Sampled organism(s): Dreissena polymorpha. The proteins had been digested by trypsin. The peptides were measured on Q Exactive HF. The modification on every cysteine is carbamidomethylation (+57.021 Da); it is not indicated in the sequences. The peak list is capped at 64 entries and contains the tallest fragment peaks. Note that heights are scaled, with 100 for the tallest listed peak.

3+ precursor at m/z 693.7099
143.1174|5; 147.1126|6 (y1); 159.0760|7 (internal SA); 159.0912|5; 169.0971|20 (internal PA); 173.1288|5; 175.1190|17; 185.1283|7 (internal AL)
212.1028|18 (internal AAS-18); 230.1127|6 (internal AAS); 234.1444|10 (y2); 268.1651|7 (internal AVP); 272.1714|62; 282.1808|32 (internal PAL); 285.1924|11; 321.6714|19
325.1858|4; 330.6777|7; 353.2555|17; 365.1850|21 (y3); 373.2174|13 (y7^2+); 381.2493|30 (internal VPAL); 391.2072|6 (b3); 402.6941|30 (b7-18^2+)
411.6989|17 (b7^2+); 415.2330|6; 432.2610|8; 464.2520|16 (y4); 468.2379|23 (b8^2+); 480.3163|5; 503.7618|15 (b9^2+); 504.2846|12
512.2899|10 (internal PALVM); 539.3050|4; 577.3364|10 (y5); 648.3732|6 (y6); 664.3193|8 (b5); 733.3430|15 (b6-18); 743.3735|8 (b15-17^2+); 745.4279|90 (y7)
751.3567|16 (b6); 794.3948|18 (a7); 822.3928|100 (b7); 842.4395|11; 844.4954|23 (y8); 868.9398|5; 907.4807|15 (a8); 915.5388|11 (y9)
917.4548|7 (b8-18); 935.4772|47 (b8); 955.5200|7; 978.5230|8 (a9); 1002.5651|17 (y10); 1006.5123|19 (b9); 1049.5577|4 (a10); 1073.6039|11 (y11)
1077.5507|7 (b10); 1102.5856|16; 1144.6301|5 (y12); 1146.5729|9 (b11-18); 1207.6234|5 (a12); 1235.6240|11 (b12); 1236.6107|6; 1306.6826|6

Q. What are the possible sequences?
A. RYALCSALAASAVPALVMSK
Estimated confidence: very strong, 99%

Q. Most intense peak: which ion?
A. What appears at m/z 822.3928 is b7, namely the first 7 residues (RYALCSA), charge 1+.

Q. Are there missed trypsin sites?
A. 1 in total, after R1.

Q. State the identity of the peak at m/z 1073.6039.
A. m/z: 1073.6039 | Ion: y11 | Description: the last 11 residues (ASAVPALVMSK), charge 1+

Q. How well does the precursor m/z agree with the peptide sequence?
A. Using the theoretical m/z of 693.7078, one obtains an error of +3.0 ppm.